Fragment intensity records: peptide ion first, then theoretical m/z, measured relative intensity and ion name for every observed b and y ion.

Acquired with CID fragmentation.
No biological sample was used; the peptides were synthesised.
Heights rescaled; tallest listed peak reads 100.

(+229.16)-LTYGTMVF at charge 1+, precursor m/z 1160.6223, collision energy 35
{343.254, 2} [b1+]
{444.302, 5} [b2+]
{607.365, 9} [b3+]
{664.387, 10} [b4+]
{717.328, 3} [y6+]
{765.434, 24} [b5+]
{818.375, 8} [y7+]
{896.475, 70} [b6+]
{995.543, 100} [b7+]

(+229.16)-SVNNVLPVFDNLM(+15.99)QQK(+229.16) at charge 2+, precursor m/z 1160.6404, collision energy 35
{376.276, 4} [y1+]
{416.271, 4} [b2+]
{504.334, 4} [y2+]
{530.314, 7} [b3+]
{632.393, 4} [y3+]
{644.357, 29} [b4+]
{743.425, 64} [b5+]
{856.509, 100} [b6+]
{1006.555, 25} [y6+]
{1052.630, 14} [b8+]
{1121.582, 7} [y7+]
{1199.699, 7} [b9+]
{1268.651, 11} [y8+]
{1314.725, 32} [b10+]
{1464.772, 64} [y10+]
{1541.853, 4} [b12+]
{1577.856, 18} [y11+]

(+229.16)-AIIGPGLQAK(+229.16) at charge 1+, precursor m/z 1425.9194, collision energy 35
{414.291, 4} [b2+]
{447.313, 6} [y2+]
{527.375, 12} [b3+]
{575.371, 9} [y3+]
{584.397, 8} [b4+]
{688.456, 6} [y4+]
{738.471, 8} [b6+]
{745.477, 5} [y5+]
{842.530, 45} [y6+]
{851.555, 18} [b7+]
{899.551, 100} [y7+]
{979.614, 34} [b8+]
{1012.635, 47} [y8+]
{1050.651, 28} [b9+]
{1125.719, 36} [y9+]

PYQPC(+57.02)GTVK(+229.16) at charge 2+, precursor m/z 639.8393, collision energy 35
{261.123, 8} [b2+]
{376.276, 15} [y1+]
{389.182, 29} [b3+]
{445.752, 7} [y6++]
{475.344, 6} [y2+]
{486.235, 2} [b4+]
{509.781, 7} [y7++]
{576.392, 5} [y3+]
{591.313, 3} [y8++]
{633.413, 3} [y4+]
{703.287, 2} [b6+]
{793.444, 4} [y5+]
{804.334, 2} [b7+]
{890.497, 100} [y6+]
{903.403, 4} [b8+]
{1018.555, 2} [y7+]

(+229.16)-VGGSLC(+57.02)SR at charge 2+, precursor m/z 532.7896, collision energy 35
{175.119, 13} [y1+]
{262.151, 7} [y2+]
{311.652, 1} [y5++]
{329.239, 34} [b1+]
{340.163, 1} [y6++]
{368.674, 8} [y7++]
{386.260, 11} [b2+]
{422.182, 5} [y3+]
{443.282, 16} [b3+]
{622.298, 8} [y5+]
{643.398, 55} [b5+]
{679.319, 16} [y6+]
{736.341, 100} [y7+]
{803.428, 38} [b6+]
{890.460, 25} [b7+]